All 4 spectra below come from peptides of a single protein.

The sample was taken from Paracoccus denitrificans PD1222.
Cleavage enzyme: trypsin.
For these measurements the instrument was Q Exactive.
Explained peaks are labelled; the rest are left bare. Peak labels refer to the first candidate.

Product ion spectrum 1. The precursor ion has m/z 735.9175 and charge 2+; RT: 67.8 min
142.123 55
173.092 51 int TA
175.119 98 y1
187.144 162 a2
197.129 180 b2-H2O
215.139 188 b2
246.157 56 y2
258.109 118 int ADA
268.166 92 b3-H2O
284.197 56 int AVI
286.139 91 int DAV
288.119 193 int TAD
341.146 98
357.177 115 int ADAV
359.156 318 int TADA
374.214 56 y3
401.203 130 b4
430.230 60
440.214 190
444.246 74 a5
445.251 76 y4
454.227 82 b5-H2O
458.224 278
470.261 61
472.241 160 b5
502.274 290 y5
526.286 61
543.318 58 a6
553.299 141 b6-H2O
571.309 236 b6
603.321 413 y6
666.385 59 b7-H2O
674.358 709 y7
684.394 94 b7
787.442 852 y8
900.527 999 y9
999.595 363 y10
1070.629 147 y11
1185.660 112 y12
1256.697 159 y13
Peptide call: ITADAVILATGAQAR
Probability correct: 0.99

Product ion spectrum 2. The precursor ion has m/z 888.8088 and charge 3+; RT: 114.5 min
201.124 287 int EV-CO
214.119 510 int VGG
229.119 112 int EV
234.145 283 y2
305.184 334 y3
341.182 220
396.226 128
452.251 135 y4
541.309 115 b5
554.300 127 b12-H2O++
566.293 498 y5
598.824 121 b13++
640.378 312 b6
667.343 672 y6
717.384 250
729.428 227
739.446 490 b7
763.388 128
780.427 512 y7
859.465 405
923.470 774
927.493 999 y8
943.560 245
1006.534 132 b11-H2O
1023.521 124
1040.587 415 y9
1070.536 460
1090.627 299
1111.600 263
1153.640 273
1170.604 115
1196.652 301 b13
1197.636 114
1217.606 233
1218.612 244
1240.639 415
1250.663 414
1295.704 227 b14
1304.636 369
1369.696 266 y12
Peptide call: GREVVVVGGGNTAVEEALFLTNFASK
Probability correct: 0.99

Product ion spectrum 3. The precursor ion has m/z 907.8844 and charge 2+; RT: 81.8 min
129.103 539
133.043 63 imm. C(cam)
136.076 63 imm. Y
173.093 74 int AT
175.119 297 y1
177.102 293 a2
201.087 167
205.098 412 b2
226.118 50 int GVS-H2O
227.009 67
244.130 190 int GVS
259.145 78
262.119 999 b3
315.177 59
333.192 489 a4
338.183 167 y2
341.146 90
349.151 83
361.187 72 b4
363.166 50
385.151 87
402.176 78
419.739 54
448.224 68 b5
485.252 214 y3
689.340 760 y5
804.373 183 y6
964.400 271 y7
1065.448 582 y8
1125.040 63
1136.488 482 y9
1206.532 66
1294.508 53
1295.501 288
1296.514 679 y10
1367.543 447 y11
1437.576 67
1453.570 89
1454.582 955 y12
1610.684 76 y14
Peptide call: GFGVSAC(+57.02)ATC(+57.02)DGFFYR
Probability correct: 0.99

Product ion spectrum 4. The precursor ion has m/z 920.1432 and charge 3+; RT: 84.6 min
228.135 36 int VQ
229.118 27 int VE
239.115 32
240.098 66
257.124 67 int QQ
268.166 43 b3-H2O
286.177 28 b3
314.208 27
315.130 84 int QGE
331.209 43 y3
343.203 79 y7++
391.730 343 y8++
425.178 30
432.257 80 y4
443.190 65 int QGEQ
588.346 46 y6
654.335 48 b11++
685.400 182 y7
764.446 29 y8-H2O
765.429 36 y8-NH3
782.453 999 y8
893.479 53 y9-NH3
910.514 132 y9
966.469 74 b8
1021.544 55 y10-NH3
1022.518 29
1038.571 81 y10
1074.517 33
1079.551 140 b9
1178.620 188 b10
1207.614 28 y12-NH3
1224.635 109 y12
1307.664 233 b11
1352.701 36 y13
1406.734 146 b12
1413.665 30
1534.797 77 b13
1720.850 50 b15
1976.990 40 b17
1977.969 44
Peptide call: VSVLWDHELVEVQGEQQPPGVTGVR
Probability correct: 0.99

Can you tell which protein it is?
Thioredoxin reductase (Pden_2208, A1B456).

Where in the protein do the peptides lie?
ITADAVILATGAQAR (115-129), GFGVSACATCDGFFYR (141-156), GREVVVVGGGNTAVEEALFLTNFASK (157-182), VSVLWDHELVEVQGEQQPPGVTGVR (208-232).

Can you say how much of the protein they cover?
Coverage by residue: 82 of 338 (24%).